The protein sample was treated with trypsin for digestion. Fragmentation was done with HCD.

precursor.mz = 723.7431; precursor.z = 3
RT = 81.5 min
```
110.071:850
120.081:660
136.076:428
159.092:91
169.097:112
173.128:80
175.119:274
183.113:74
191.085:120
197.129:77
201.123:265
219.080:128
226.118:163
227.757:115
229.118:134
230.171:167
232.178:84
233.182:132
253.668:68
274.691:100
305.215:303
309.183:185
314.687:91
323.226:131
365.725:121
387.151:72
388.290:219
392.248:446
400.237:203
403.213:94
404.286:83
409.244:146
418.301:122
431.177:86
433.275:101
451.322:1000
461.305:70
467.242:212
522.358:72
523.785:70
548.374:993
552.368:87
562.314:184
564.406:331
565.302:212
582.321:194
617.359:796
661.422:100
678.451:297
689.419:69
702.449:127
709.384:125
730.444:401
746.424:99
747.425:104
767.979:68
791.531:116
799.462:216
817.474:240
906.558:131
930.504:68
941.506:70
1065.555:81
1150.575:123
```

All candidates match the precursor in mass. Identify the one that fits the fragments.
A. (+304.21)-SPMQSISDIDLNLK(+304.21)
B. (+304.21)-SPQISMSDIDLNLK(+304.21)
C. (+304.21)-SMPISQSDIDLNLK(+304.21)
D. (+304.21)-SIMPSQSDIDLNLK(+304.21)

B

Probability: 99%
Peak annotations: tag ion 305.215 | b1 392.248 | int. SDID 431.177 | y1 451.322 | a2 461.305 | y2 564.406 | b3 617.359 | y3-NH3 661.422 | y3 678.451 | a4 702.449 | b4 730.444 | y4 791.531 | b5-H2O 799.462 | b5 817.474 | y5 906.558 | b6-H2O 930.504 | b8 1150.575